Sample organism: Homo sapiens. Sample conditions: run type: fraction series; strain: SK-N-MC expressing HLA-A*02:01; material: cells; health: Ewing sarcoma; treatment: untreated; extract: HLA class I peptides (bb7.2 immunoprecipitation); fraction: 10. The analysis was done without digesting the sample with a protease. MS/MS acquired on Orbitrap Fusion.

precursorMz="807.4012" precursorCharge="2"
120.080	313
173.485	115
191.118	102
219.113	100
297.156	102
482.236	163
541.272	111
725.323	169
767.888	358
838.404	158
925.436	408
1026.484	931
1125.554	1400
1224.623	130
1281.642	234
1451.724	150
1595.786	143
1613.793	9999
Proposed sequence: FANGVVTSIQDRYGS, probability 99%
Chemical formula: C70H108N20O24; Theoretical neutral mass: 1612.7845 Da; Mass error: +2.1 ppm; Explained intensity: 95%; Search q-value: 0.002; Protein: ADP-ribosylation factor GTPase-activating protein 3 (ARFGAP3, Q9NP61); Location: 502-516; Precursor neutral mass: 1612.788 Da; Residues whose order the peaks leave open: F1-A2, Q10-D11, R12-Y13, G14-S15
Annotation: precursor 1613.793, y10 1125.554, y9 1026.484, y8 925.436, immonium F 120.080, y12 1281.642, y6 725.323, y4 482.236, y7 838.404, b13 1451.724, y11 1224.623, a2 191.118, b2 219.113